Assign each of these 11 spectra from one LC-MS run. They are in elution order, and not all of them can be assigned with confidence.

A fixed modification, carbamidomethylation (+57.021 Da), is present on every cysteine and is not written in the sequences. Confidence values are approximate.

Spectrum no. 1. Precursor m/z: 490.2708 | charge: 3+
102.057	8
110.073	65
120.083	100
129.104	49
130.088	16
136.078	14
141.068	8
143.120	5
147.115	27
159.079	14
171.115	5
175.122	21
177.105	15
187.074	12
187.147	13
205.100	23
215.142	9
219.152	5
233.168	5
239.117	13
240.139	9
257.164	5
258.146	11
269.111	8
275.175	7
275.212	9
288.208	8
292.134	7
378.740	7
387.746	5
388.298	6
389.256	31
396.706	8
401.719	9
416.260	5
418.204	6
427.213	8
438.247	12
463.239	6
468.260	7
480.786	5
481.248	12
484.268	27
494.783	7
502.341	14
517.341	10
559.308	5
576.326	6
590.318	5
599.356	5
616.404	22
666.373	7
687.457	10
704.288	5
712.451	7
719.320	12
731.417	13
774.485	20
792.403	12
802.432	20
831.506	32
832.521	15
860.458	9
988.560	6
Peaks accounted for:
110.073 → imm. H
389.256 → y3
484.268 → p-H2O(3+)
175.122 → y1
502.341 → y4
239.117 → b2
731.417 → y6
481.248 → b4
860.458 → y7
427.213 → b7(2+)
102.057 → imm. E
288.208 → y2
666.373 → y11(2+)
494.783 → y8(2+)
463.239 → b4-H2O
418.204 → b7-H2O(2+)
988.560 → y8
599.356 → y5-NH3
559.308 → y9(2+)
Candidates:
- HTIEKEDNITLR | 99%
Modified residues: none
Theoretical neutral mass: 1467.7682 Da
Share of listed intensity explained: 30%
Protein match: tRNA uridine 5-carboxymethylaminomethyl modification enzyme MnmG (trmF, A0A1D2KGJ1)
Observed mass: 1467.791 Da
Order taken from the database: none
Probable co-eluting peptide: FGSAVEIKK, 2+, precursor 489.79. Ions: y1 147.115, b2 205.100, y2 275.212, b3 292.134, y3 388.298, y4 517.341, y7 774.485, y8 831.506

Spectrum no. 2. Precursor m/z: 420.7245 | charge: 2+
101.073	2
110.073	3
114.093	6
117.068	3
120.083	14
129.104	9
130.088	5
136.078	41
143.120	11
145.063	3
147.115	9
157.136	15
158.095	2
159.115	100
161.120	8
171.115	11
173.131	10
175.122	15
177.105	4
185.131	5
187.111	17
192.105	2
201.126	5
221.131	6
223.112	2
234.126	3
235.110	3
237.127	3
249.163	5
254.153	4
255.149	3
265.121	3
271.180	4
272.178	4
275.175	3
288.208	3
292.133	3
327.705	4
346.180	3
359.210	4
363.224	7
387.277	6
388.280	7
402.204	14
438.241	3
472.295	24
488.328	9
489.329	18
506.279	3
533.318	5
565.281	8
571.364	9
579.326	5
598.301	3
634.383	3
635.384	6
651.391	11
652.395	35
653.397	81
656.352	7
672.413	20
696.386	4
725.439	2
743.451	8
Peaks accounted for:
136.078 → imm. Y
147.115 → y1
533.318 → y4
130.088 → y1-NH3
696.386 → y5
117.068 → a2
145.063 → b2
Candidates:
- GSYCLLK | 85%
- something unlisted | 15%
Modified residues: only the fixed ones
Theoretical neutral mass: 839.4211 Da
Share of listed intensity explained: 11%
Protein match: Insulinase family protein (BTBSAS_30147, A0A1D2LKA1)
Observed mass: 839.434 Da
Order taken from the database: G1-S2, C4-L6

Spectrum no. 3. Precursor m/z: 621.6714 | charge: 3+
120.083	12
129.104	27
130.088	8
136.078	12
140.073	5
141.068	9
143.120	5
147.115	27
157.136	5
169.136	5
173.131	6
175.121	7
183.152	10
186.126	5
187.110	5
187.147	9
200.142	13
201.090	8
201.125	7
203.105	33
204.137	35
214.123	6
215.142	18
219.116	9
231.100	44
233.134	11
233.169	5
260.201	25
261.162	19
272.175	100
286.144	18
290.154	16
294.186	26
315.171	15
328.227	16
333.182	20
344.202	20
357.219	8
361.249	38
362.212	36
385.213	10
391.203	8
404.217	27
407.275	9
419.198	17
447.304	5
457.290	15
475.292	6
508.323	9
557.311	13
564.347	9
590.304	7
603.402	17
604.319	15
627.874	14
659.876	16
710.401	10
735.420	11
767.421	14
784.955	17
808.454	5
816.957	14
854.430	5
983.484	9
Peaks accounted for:
231.100 → b2
203.105 → a2
147.115 → y1
129.104 → y1-H2O
260.201 → y2
784.955 → y14-CH4SO(2+)
659.876 → y11(2+)
627.874 → y11-CH4SO(2+)
767.421 → y13(2+)
816.957 → y14(2+)
735.420 → y13-CH4SO(2+)
710.401 → y12(2+)
130.088 → y1-NH3
Candidates:
- TEVNTPLSRPITM[Oxidation]M[Oxidation]IK | 90%
Modified residues: oxidation on M13 and oxidation on M14
Theoretical neutral mass: 1861.9642 Da
Share of listed intensity explained: 26%
Protein match: Valine--tRNA ligase (valS, A0A291C1F8)
Observed mass: 1861.992 Da
Order taken from the database: T1-E2, P6-M14

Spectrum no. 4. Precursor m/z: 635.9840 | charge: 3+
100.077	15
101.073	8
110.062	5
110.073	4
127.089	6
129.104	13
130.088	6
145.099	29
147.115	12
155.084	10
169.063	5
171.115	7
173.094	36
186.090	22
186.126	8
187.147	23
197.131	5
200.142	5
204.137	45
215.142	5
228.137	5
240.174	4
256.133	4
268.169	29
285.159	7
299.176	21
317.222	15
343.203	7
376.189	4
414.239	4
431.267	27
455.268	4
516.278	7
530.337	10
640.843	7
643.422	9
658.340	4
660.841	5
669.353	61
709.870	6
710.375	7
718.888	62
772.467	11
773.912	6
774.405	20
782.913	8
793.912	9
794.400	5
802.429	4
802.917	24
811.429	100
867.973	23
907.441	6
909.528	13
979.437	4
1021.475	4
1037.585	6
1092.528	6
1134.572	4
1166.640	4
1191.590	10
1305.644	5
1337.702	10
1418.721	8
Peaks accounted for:
782.913 → y14(2+)
110.073 → imm. H
658.340 → y6
Candidates:
- [Gln->pyro-Glu]-QETHLPVM[Oxidation]VDVTHSTGR | 45%
- something unlisted | 55%
Observed mass: 1904.930 Da

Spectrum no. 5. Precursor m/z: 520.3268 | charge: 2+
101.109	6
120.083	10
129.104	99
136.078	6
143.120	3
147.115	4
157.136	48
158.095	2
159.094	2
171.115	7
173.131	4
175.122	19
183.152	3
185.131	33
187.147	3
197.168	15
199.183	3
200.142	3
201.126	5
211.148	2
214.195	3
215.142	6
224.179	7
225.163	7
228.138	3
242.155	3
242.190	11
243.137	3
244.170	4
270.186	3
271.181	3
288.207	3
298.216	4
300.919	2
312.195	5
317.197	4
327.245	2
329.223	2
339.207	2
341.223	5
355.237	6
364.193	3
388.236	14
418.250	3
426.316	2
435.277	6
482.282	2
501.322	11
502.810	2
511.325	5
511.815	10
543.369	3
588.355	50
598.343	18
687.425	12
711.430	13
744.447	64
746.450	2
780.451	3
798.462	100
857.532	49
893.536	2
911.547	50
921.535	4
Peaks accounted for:
798.462 → y6
911.547 → y7
175.122 → y1
598.343 → y4
711.430 → y5
242.190 → b2
120.083 → imm. F
511.815 → p-NH3(2+)
224.179 → b2-H2O
225.163 → b2-NH3
136.078 → imm. Y
435.277 → y3
101.109 → a1
511.325 → p-H2O(2+)
312.195 → b3-NH3
780.451 → y6-H2O
364.193 → SLY internal
214.195 → a2
271.181 → y2-NH3
418.250 → y3-NH3
288.207 → y2
158.095 → y1-NH3
329.223 → b3
893.536 → y7-H2O
Candidates:
- KLSLYFIR | 99%
Modified residues: none
Theoretical neutral mass: 1038.6226 Da
Share of listed intensity explained: 37%
Observed mass: 1038.639 Da
Order taken from the database: none

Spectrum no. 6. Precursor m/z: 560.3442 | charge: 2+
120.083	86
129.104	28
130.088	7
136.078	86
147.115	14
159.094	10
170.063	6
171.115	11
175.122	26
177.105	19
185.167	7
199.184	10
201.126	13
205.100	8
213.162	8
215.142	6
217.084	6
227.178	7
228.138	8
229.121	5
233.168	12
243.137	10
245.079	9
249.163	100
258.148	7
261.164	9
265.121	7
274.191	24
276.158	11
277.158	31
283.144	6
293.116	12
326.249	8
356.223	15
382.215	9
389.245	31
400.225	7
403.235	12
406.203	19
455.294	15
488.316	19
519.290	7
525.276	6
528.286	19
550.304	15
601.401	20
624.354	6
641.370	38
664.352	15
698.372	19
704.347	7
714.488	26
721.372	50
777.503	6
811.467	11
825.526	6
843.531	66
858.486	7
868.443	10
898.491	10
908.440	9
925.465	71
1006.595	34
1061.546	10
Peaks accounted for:
249.163 → a2
136.078 → imm. Y
843.531 → y7
1006.595 → y8
389.245 → y3
277.158 → b2
129.104 → y1-H2O
714.488 → y6
601.401 → y5
406.203 → b3
488.316 → y4
356.223 → EIL internal
455.294 → EILV internal
147.115 → y1
276.158 → y2
326.249 → ILV internal
519.290 → b4
130.088 → y1-NH3
258.148 → y2-H2O
825.526 → y7-H2O
Candidates:
- IYEILVLEK | 99%
Modified residues: none
Theoretical neutral mass: 1118.6587 Da
Share of listed intensity explained: 45%
Protein match: tRNA (Adenine(22)-N(1))-methyltransferase (trmK, A0A1D2KNF6)
Observed mass: 1118.674 Da
Order taken from the database: none
Probable co-eluting peptide: GDKVQLIGFGNFEVR, 3+, precursor 560.31. Ions: y1 175.122, y2 274.191, b4 400.225, y3 403.235, b5 528.286, y4 550.304, b6 641.370, y5 664.352, y6 721.372, y7 868.443, y8 925.465

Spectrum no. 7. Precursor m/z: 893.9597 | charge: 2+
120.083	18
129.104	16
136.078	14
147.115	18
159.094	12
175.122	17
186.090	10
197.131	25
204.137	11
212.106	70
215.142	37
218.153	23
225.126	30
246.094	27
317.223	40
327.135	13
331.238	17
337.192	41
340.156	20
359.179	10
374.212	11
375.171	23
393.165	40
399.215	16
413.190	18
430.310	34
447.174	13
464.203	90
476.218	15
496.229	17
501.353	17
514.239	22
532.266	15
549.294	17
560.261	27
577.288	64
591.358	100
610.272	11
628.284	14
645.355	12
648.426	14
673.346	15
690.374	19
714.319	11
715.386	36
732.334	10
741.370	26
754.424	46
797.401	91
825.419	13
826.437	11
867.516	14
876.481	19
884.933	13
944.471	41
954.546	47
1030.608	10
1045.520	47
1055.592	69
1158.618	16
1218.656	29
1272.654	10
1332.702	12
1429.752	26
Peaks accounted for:
591.358 → y5
1055.592 → y9
954.546 → y8
754.424 → y6
215.142 → a2
715.386 → y12(2+)
225.126 → b2-H2O
1218.656 → y10
1429.752 → y12
218.153 → y2
375.171 → PNY internal
340.156 → b3-H2O
147.115 → y1
331.238 → y3
129.104 → y1-H2O
476.218 → PNYT internal
867.516 → y7
136.078 → imm. Y
327.135 → DPN internal
1332.702 → y11
374.212 → LYP internal
714.319 → b6-H2O
732.334 → b6
Candidates:
- ELDPNYTSLYPYLAK | 99%
Modified residues: none
Theoretical neutral mass: 1785.8825 Da
Share of listed intensity explained: 38%
Observed mass: 1785.905 Da
Order taken from the database: E1-D3, P11-Y12

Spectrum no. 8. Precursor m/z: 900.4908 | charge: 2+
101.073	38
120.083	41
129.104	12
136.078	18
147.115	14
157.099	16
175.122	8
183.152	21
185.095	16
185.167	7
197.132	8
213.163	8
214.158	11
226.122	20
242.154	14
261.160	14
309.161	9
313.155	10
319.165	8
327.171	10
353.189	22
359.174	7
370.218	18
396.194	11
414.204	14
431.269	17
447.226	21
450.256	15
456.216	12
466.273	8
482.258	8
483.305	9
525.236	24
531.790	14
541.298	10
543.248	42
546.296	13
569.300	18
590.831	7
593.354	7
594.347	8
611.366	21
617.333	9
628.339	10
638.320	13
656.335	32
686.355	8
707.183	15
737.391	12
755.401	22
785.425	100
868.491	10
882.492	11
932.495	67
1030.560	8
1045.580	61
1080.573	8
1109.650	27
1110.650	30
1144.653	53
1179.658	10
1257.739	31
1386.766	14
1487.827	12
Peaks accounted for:
785.425 → y8
932.495 → y9
1045.580 → y10
1144.653 → y11
543.248 → b5
120.083 → imm. F
101.073 → imm. Q
656.335 → b6
1257.739 → y12
525.236 → b5-H2O
755.401 → b7
447.226 → y4
226.122 → PQ internal
569.300 → PQTEI internal
185.095 → b2
157.099 → a2
1386.766 → y13
242.154 → AAV internal
414.204 → b4
147.115 → y1
638.320 → b6-H2O
546.296 → y5
737.391 → b7-H2O
456.216 → PQTE internal
129.104 → y1-H2O
1487.827 → y14
396.194 → b4-H2O
868.491 → b8
327.171 → PQT internal
313.155 → b3
628.339 → a6
617.333 → y6
309.161 → PQT-H2O internal
319.165 → y3
213.163 → IV internal
185.167 → IV-CO internal
Candidates:
- SPQTEIVLFPAAVQGDK | 99%
Modified residues: none
Theoretical neutral mass: 1798.9465 Da
Share of listed intensity explained: 69%
Protein match: Exodeoxyribonuclease 7 large subunit (xseA, A0A291KHF5)
Observed mass: 1798.967 Da
Order taken from the database: S1-P2, P10-A11, G15-D16

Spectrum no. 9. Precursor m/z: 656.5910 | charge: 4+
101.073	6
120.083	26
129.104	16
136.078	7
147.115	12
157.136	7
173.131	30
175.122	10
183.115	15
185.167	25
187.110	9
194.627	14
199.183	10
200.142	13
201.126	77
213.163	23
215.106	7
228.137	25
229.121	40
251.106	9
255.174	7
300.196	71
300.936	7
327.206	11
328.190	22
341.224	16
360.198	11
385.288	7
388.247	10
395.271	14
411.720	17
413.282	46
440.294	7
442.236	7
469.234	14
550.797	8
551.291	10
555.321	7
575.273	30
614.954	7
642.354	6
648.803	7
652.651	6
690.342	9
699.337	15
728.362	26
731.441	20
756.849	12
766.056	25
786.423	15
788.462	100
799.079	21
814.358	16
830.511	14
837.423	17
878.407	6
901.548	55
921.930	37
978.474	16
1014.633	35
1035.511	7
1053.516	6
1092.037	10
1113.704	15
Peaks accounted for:
201.126 → a2
300.196 → a3
229.121 → b2
921.930 → y16(2+)
575.273 → y10(2+)
120.083 → imm. F
728.362 → y19(3+)
185.167 → VI-CO internal
228.137 → IN internal
766.056 → y20(3+)
213.163 → VI internal
328.190 → b3
799.079 → y21(3+)
411.720 → y7(2+)
837.423 → y22(3+)
978.474 → y17(2+)
814.358 → y14(2+)
341.224 → INL internal
786.423 → b14(2+)
699.337 → y12(2+)
469.234 → y8(2+)
194.627 → y3(2+)
200.142 → IN-CO internal
756.849 → y13(2+)
327.206 → VIN internal
1092.037 → y19(2+)
388.247 → y3
175.122 → y1
690.342 → y18(3+)
187.110 → DV-CO internal
215.106 → DV internal
440.294 → VINL internal
136.078 → imm. Y
555.321 → b5
614.954 → y16(3+)
442.236 → DVIN internal
878.407 → y15(2+)
652.651 → y17(3+)
Candidates:
- LDVINLISKDDTFPDDYVGDGRR | 99%
Modified residues: none
Theoretical neutral mass: 2622.2926 Da
Share of listed intensity explained: 60%
Protein match: Alpha,alpha-phosphotrehalase (treC, A0A1D2LT62)
Observed mass: 2622.335 Da
Order taken from the database: T12-F13, Y17-D20, G21-R22
Probable co-eluting peptide: SIVLIGGVDTVIK, 2+, precursor 657.41. Ions: y1 147.115, b4 413.282, y7 731.441, y8 788.462, y9 901.548, y10 1014.633, y11 1113.704

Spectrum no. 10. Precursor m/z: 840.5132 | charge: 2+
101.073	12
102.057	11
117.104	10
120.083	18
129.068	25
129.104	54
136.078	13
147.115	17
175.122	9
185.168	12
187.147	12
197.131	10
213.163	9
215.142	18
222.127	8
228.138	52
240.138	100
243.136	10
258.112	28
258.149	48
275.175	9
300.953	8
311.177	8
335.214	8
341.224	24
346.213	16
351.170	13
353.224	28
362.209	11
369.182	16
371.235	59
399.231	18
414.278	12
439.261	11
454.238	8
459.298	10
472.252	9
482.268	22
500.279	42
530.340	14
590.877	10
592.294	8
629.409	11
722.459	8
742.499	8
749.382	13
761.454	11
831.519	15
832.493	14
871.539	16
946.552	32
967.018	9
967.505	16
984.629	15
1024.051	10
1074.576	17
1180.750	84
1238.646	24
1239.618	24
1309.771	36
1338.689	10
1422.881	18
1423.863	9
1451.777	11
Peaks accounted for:
240.138 → b2-H2O
1180.750 → y11
371.235 → b3
129.104 → y1-H2O
258.149 → b2
500.279 → b4
353.224 → b3-H2O
482.268 → b4-H2O
1422.881 → y13
215.142 → IE-CO internal
147.115 → y1
871.539 → y8
346.213 → y3
984.629 → y9
831.519 → p-H2O(2+)
530.340 → y5
185.168 → VI-CO internal
101.073 → imm. Q
102.057 → a1
439.261 → IEPV internal
629.409 → y6
590.877 → y11(2+)
459.298 → y4
197.131 → PV internal
243.136 → IE internal
275.175 → y2
213.163 → VI internal
742.499 → y7
Candidates:
- EKIEPVIEIVALAQK | 99%
Modified residues: none
Theoretical neutral mass: 1678.9869 Da
Share of listed intensity explained: 55%
Protein match: Peptidase T (pepT, A0A1D2LGF3)
Observed mass: 1679.012 Da
Order taken from the database: E1-K2, P5-V6

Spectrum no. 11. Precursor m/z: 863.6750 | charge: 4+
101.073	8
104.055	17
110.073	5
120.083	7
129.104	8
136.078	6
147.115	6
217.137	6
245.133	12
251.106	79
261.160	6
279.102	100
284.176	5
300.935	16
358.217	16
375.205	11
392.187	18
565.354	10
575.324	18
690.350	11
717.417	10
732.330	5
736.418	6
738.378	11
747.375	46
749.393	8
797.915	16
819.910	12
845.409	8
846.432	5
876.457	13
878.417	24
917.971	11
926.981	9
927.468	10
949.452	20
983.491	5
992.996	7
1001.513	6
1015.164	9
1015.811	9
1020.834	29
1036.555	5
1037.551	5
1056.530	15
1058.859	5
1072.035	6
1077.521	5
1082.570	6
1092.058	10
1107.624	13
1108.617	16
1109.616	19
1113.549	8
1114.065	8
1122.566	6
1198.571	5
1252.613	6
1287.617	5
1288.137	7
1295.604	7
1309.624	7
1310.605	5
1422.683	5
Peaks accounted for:
279.102 → b2
251.106 → a2
747.375 → y7
1020.834 → y28(3+)
878.417 → y8
949.452 → y9
575.324 → y5
392.187 → b3
104.055 → imm. M
358.217 → IPF internal
245.133 → PF internal
375.205 → y3
690.350 → y6
129.104 → y1-H2O
101.073 → imm. Q
1113.549 → b20-H2O(2+)
749.393 → b6
1309.624 → y12
120.083 → imm. F
1295.604 → y24(2+)
261.160 → y2
147.115 → y1
1122.566 → b20(2+)
136.078 → imm. Y
217.137 → PF-CO internal
1072.035 → b19(2+)
1287.617 → b23(2+)
110.073 → imm. H
1077.521 → y10
1422.683 → y13
1198.571 → y22(2+)
Candidates:
- DYIPFLIGHAGTESLDHYLTMQAMGDSLNNK | 99%
Modified residues: none
Theoretical neutral mass: 3450.6224 Da
Share of listed intensity explained: 63%
Protein match: Protein DltD (dltD, A0A291KH91)
Observed mass: 3450.671 Da
Order taken from the database: D1-Y2, P4-L6, G8-H9, A10-Y18, S27-L28

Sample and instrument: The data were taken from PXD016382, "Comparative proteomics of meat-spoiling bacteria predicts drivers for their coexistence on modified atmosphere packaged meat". Sample details: material: bacterial cells; medium: meat simulation medium; time: exponential growth phase. The proteins were cleaved with trypsin. Fragmentation by HCD; spectra measured on Q Exactive HF-X.